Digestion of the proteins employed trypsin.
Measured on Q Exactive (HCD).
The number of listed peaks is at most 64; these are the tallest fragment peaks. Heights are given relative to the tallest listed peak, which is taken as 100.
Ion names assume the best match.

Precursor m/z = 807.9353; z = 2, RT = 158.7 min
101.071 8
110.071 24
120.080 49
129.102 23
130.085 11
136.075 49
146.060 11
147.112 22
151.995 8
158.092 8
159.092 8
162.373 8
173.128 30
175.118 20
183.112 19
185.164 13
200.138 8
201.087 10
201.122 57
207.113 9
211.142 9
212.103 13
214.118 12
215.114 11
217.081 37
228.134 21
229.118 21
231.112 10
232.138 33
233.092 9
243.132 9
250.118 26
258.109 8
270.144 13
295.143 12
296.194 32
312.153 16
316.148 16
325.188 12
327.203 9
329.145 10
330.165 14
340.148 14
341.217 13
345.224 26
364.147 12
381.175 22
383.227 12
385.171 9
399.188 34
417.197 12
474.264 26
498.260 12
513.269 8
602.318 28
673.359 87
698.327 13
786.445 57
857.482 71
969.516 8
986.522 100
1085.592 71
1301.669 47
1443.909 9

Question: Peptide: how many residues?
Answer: 15 residues.

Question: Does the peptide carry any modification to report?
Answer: Nope.

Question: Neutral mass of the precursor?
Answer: It comes to 1613.856 Da, via (m/z − 1.00728) × 2.

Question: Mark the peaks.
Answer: y1 +R 175.12; y2 +G 232.14; y3 +L 345.22; y4 +E 474.26; y5 +Q 602.32; y6 +A 673.36; y7 +L 786.45; y8 +A 857.48; y9 +E 986.52; y10 +V 1085.59; y12 +SE 1301.67; b2 +LS 201.12; y1-NH3 158.09; y2-NH3 215.11; b2-H2O 183.11; b3-H2O 296.19; b4-H2O 383.23; a2 173.13; EA internal 201.09; SE internal 217.08; EV internal 229.12; EL internal 243.13; QE internal 258.11; ISE-H2O internal 312.15; SEV internal 316.15; AQE internal 329.15; ISE internal 330.17; SISE internal 417.20; Q immonium 101.07

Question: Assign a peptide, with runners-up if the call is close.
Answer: LSISEVEALAQELGR (prob. 0.99)

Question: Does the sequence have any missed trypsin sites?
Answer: No missed cleavages.